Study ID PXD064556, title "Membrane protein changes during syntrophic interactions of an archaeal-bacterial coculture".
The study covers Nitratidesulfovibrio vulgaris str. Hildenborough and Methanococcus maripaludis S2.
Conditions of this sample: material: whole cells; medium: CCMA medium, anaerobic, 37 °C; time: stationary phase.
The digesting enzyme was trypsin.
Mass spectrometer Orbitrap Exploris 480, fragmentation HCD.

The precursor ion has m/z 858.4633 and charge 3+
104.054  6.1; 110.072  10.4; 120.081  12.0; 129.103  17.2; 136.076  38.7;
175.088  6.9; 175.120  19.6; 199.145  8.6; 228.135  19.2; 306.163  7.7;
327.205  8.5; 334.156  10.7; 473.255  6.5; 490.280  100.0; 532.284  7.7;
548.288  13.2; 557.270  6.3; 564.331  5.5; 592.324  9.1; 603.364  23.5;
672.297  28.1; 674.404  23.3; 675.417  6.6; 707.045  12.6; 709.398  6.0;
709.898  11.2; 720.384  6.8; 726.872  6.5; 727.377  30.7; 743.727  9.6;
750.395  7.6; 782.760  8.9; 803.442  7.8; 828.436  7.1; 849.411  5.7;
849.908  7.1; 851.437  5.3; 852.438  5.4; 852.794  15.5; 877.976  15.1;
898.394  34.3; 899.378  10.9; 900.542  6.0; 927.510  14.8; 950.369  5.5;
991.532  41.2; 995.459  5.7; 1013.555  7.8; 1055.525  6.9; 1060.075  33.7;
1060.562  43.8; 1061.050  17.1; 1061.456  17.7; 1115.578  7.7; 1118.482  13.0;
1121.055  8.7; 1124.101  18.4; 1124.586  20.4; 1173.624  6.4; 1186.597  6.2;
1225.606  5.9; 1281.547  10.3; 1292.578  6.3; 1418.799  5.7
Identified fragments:
y1	175.120
y4	548.288
y14++	828.436
y15++	877.976
y16++	927.510
y17++	991.532
y18++	1060.075
y19++	1124.101
y20++	1173.624
y20+++	782.760
b3	228.135
b4	327.205
b6	592.324
b7	720.384
b19++	1013.555
y19-NH3++	1115.578
a6	564.331
precursor-NH3+++	852.794
immonium M	104.054
immonium H	110.072
Possible peptides:
- AGVVQHQVVNNLPLGRDIDEMLR - 0.90
Modifications: none | Theoretical neutral mass: 2572.3544 Da | Mass error: +5.3 ppm | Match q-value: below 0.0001 | Species: Nitratidesulfovibrio vulgaris | Measured neutral mass: 2572.368 Da